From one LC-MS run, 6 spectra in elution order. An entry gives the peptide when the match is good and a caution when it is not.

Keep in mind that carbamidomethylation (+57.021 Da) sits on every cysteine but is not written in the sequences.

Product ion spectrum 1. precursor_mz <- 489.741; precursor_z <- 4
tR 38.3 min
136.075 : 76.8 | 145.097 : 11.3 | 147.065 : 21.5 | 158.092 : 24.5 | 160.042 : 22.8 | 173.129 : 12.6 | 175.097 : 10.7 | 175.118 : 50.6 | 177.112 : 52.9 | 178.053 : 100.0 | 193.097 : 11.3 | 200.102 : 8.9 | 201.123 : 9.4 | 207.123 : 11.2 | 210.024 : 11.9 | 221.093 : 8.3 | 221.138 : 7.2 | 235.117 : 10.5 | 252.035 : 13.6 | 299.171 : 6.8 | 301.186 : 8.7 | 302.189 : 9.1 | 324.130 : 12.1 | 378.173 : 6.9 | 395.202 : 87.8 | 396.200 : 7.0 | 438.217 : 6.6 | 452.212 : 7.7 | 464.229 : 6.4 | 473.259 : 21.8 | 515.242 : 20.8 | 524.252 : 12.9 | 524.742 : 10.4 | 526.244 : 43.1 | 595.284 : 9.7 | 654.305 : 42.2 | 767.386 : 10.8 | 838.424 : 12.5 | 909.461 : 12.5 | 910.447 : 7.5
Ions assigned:
  175.118 y1 +R
  395.202 y3 +GY
  526.244 y4 +M
  654.305 y6 +GA
  767.386 y7 +L
  838.424 y8 +A
  909.461 y9 +A
  524.252 b10++
  595.284 b12++ +AA
  158.092 y1-NH3
  378.173 y3-NH3
  515.242 b10-H2O++
  173.129 TV-CO internal
  193.097 GY-CO internal
  201.123 TV internal
  221.093 GY internal
  324.130 EGH internal
  136.075 imm Y
Call: SGTVEGHELHAALGAMGYR
Confidence: high
Other contenders: none found
PTMs: none
Bond coverage: 7 of 18

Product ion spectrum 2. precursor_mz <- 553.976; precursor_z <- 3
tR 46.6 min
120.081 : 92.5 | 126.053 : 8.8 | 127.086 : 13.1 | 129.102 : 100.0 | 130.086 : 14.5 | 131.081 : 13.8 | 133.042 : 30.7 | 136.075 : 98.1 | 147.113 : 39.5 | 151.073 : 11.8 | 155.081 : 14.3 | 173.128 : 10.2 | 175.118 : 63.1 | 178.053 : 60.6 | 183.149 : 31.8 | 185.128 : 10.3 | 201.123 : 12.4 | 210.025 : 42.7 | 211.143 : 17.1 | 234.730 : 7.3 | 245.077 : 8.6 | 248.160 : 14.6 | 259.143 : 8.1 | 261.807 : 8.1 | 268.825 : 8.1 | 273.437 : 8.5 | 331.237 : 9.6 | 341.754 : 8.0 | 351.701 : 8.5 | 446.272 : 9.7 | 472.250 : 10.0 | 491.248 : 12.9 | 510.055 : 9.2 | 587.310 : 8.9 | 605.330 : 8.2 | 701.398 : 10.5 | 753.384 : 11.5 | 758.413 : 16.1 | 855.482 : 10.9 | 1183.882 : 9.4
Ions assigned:
  147.113 y1 +K
  331.237 y3 +LA
  701.398 y6 +PLC
  758.413 y7 +G
  855.482 y8 +P
  605.330 b5
  129.102 y1-H2O
  130.086 y1-NH3
  201.123 y2-NH3
  259.143 b2-NH3
  587.310 b5-H2O
  120.081 imm F
  133.042 imm C(cam)
Call: KFELSVTPGPLCLAK
Confidence: high
Other contenders: none found
PTMs: only the fixed ones
Bond coverage: 6 of 14

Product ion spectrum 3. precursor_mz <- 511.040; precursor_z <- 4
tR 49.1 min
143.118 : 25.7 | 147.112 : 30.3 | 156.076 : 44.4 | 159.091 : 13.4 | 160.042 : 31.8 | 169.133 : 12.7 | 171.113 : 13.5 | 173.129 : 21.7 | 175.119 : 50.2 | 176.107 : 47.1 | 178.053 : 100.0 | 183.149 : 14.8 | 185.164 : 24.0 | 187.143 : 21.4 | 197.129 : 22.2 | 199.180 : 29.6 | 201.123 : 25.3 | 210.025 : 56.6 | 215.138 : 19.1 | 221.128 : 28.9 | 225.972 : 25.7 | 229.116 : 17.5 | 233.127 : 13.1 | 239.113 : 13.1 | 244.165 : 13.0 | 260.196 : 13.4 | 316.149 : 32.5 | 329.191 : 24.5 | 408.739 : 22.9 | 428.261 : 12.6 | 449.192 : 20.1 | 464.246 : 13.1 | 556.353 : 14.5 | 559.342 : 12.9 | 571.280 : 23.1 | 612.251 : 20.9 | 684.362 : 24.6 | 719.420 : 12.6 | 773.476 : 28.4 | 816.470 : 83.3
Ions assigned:
  175.119 y1 +R
  329.191 y3 +PG
  428.261 y4 +V
  556.353 y5 +K
  719.420 y6 +Y
  816.470 y7 +P
  408.739 y7++
  571.280 b6
  684.362 b7 +L
  316.149 LSD internal
Call: KAQDAGLLSDIIPYKVPGR
Confidence: high
Other contenders: none found
PTMs: none
Bond coverage: 8 of 18

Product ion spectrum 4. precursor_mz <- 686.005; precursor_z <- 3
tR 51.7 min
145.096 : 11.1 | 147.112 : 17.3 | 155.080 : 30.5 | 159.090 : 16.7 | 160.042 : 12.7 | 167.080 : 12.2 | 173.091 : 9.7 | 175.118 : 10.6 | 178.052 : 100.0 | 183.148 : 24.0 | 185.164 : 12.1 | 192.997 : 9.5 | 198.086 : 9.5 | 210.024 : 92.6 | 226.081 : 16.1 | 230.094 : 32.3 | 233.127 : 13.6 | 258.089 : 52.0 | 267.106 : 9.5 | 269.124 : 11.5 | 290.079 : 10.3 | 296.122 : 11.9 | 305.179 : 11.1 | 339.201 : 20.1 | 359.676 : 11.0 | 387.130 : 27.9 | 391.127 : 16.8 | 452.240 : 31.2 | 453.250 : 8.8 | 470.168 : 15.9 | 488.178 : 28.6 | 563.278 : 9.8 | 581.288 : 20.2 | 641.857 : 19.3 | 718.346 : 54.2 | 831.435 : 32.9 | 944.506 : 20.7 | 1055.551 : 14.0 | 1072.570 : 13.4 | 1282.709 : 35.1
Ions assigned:
  147.112 y1 +K
  305.179 y3 +GT
  581.288 y5 +EF
  718.346 y6 +H
  359.676 y6++
  831.435 y7 +L
  944.506 y8 +L
  1072.570 y9 +Q
  1282.709 y11 +PI
  641.857 y11++
  173.091 b2 +AT
  563.278 y5-H2O
  1055.551 y9-NH3
  155.080 b2-H2O
  269.124 b3-H2O
  145.096 a2
  339.201 PIQ internal
  387.130 PCE internal
  391.127 CET internal
  488.178 PCET internal
Call: ATNPCETPIQLLHEFGTK
Confidence: very high
Other contenders: none found
PTMs: only the fixed ones
Bond coverage: 9 of 17

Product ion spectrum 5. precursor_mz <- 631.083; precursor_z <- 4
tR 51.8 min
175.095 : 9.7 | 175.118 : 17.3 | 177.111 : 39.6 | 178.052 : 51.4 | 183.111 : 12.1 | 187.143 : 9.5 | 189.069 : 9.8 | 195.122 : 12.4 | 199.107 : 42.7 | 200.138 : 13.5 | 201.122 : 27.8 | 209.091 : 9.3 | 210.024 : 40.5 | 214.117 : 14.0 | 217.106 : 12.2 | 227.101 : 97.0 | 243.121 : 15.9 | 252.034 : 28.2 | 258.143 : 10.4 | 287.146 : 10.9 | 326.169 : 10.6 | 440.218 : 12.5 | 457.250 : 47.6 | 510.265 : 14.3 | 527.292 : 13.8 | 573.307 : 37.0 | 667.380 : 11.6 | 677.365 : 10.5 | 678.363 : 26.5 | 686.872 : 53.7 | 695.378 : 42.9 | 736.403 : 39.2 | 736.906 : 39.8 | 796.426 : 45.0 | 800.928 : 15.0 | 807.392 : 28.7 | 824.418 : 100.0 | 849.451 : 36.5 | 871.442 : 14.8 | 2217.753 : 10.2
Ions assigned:
  175.118 y1 +R
  457.250 y4 +PQG
  573.307 y10++
  686.872 y12++ +NL
  736.403 y13++ +V
  800.928 y14++ +E
  849.451 y15++ +P
  527.292 b4
  695.378 b6 +PA
  824.418 b7 +E
  440.218 y4-NH3
  871.442 y7-NH3
  510.265 b4-NH3
  677.365 b6-H2O
  678.363 b6-NH3
  807.392 b7-NH3
  667.380 a6
  796.426 a7
  183.111 LS-H2O internal
  199.107 EP-CO internal
  201.122 LS internal
  209.091 EP-H2O internal
  214.117 VN internal
  227.101 EP internal
  258.143 LSG internal
  326.169 PEV internal
  736.906 y13++ 13C
Call: QLREPAEPEVNLSGLFQRPQGR
Confidence: high
Other contenders: none found
PTMs: none
Bond coverage: 9 of 21

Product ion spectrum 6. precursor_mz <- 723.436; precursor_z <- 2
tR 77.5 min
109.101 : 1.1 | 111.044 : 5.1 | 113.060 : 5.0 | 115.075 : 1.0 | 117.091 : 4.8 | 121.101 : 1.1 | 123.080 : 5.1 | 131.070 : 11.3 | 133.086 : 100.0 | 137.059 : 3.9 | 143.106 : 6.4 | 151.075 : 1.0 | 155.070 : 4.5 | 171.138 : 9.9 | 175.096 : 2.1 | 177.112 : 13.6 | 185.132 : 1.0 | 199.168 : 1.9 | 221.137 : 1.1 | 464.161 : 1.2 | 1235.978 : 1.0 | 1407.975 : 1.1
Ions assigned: none made
Call: no peptide assigned

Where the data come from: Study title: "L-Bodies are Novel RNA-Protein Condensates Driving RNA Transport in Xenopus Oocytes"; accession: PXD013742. The sample material stems from Xenopus laevis. The study isolates L-bodies, RNA-protein condensates involved in RNA localization in Xenopus oocytes, and characterizes their proteome. Cross-linked stage II oocyte lysate was separated by size-exclusion chromatography, and void-volume fraction pools were immunoprecipitated with antibodies against an hnRNP protein or Staufen, or with control IgG, for LC-MS/MS. Conditions of this sample: material: oocyte lysate, cross-linked, size-exclusion void-volume fractions; time: stage II oocyte; treatment: control IgG immunoprecipitation. The proteins had been digested by trypsin. Analysis was carried out on Q Exactive.